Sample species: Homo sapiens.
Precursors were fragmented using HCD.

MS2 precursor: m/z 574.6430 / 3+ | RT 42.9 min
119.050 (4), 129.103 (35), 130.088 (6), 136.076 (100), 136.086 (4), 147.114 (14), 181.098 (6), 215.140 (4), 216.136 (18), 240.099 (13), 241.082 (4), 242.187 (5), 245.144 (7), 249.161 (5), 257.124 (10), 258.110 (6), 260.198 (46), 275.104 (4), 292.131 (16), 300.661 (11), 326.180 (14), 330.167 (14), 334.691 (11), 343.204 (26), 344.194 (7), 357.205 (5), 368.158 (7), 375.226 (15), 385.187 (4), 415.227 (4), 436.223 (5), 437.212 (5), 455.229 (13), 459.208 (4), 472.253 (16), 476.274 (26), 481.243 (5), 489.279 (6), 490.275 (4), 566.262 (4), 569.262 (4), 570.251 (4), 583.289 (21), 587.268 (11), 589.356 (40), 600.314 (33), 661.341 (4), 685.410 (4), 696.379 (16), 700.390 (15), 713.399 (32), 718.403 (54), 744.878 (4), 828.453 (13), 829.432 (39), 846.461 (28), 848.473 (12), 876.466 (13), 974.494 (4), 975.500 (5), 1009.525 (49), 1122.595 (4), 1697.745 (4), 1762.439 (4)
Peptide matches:
- SKQQQIYQELTDLK (99%)
Calculated mass: 1720.8996 Da | Mass error: +4.4 ppm | Bonds covered: 12 of 13
Ions assigned:
147.114,y1
260.198,y2
375.226,y3
476.274,y4
589.356,y5
718.403,y6
846.461,y7
1009.525,y8
216.136,b2
344.194,b3
472.253,b4
600.314,b5
300.661,b5++
713.399,b6
357.205,b6++
876.466,b7
129.103,y1-H2O
130.088,y1-NH3
242.187,y2-H2O
700.390,y6-H2O
828.453,y7-H2O
829.432,y7-NH3
415.227,y7-NH3++
326.180,b3-H2O
455.229,b4-NH3
583.289,b5-NH3
696.379,b6-NH3
848.473,a7
215.140,int(LT)
240.099,int(QE-H2O)
257.124,int(QQ)
258.110,int(QE)
292.131,int(YQ)
330.167,int(LTD)
385.187,int(QQQ)
459.208,int(ELTD)
136.076,imm Y